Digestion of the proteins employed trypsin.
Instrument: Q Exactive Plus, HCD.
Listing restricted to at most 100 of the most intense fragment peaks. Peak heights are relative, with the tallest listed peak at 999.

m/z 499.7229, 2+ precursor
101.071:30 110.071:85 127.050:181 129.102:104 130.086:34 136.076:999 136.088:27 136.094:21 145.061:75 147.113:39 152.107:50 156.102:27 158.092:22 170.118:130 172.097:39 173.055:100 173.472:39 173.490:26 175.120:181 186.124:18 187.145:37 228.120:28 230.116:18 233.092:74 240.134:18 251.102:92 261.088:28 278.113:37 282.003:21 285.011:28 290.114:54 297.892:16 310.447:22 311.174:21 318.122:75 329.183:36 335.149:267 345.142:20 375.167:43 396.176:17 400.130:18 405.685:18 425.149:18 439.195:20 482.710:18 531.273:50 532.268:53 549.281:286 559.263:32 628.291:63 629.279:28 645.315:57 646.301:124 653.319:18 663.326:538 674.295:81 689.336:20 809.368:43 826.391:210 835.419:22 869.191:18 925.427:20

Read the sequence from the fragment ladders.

Precursor m/z 499.7229 at 2+ works out to 997.431 Da neutral mass.

y ions in order from the C-terminus, measured from water plus a proton (19.018):
y1 175.120: +156.102 = R
y2 335.149: +160.029 = C(+57.02)
y? 549.281: +214.132 = a gap that could be L/I + T
y? 663.326: +114.045 = N
y? 826.391: +163.065 = Y
Whole peptide (MH+) minus the last y ion: 172.05 = a gap that could be D + G

That gives <172.05>YN<214.132>C(cam)R; these steps do not settle the rest.

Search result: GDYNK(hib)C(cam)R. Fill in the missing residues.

172.05 = GD (calculated 172.048)
214.132 = K(hib) (calculated 214.132)
The peptide's calculated mass is 997.429 Da.

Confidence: probable, 90%
Interpreted peaks: 175.120 -> y1, 335.149 -> y2, 549.281 -> y3, 663.326 -> y4, 826.391 -> y5, 173.055 -> b2, 158.092 -> y1-NH3, 318.122 -> y2-NH3, 531.273 -> y3-H2O, 645.315 -> y4-H2O, 646.301 -> y4-NH3, 809.368 -> y5-NH3, 145.061 -> a2, 278.113 -> internal-YN, 329.183 -> internal-NK(hib), 136.076 -> immonium Y